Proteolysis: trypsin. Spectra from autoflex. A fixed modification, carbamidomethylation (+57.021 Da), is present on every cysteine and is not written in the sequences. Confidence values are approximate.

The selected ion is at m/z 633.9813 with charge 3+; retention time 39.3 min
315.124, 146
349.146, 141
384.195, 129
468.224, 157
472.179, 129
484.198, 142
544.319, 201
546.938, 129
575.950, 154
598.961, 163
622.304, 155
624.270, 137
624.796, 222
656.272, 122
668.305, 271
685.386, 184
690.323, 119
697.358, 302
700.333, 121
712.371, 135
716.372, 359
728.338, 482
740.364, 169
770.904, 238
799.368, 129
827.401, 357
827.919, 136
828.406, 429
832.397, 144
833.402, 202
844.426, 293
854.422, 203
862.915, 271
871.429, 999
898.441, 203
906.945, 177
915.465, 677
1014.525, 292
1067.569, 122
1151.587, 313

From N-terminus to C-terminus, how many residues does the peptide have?
A total of 17 residues.

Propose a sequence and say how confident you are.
{"SASNFELHVAQGDHFIK": "99%"}

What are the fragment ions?
* 349.146 = internal-SNF
* 544.319 = y4
* 697.358 = y12(2+)
* 716.372 = y6
* 770.904 = y13(2+)
* 827.401 = y7-17
* 827.919 = y14(2+)
* 844.426 = y7
* 862.915 = y15-17(2+)
* 871.429 = y15(2+)
* 898.441 = y8-17
* 906.945 = y16(2+)
* 915.465 = y8
* 1014.525 = y9
* 1151.587 = y10